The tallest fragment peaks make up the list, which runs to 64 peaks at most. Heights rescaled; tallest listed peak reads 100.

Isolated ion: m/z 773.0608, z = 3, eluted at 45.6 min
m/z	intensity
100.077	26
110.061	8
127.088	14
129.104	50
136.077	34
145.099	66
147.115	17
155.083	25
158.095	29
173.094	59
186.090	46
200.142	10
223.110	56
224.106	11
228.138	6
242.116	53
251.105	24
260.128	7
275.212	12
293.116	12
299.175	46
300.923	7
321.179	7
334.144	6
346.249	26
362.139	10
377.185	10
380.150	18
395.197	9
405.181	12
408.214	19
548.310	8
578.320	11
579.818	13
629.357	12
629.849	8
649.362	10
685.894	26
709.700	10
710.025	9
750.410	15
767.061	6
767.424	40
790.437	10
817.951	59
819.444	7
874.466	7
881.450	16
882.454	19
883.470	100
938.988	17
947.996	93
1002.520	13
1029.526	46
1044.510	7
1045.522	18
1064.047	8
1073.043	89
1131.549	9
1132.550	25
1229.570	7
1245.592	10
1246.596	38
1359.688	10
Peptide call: ATSYEMTYIVRPDLESDAKK, 0.99
Formula: C101H161N25O35S
Theoretical neutral mass: 2316.1308 Da
Error: +12.9 ppm
Ions assigned:
  147.12 y1
  275.21 y2
  346.25 y3
  548.31 y5
  790.44 y7
  1002.52 y9
  579.82 y10++
  629.36 y11++
  685.89 y12++
  767.42 y13++
  817.95 y14++
  883.47 y15++
  948.00 y16++
  1029.53 y17++
  1073.04 y18++
  173.09 b2
  260.13 b3
  129.10 y1-H2O
  874.47 y15-H2O++
  938.99 y16-H2O++
  1064.05 y18-H2O++
  155.08 b2-H2O
  242.12 b3-H2O
  405.18 b4-H2O
  145.10 a2
  767.06 precursor-H2O+++
  200.14 internal-AK
  223.11 internal-SY-CO
  251.11 internal-SY
  293.12 internal-YE
  362.14 internal-SYE-H2O
  380.15 internal-SYE
  136.08 imm Y
Further peaks fit a co-eluting peptide: NALNSYMTAGISSSK, 2+, precursor 772.38. Ions: b2 186.09, b3 299.18, y3 321.18, y4 408.21, y6 578.32, y7 649.36, y8 750.41, y9 881.45, y10 1044.51, y11 1131.55, y12 1245.59

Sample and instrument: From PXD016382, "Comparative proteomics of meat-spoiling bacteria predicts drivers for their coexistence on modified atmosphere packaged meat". The protease used was trypsin. Measured on Q Exactive HF-X (HCD).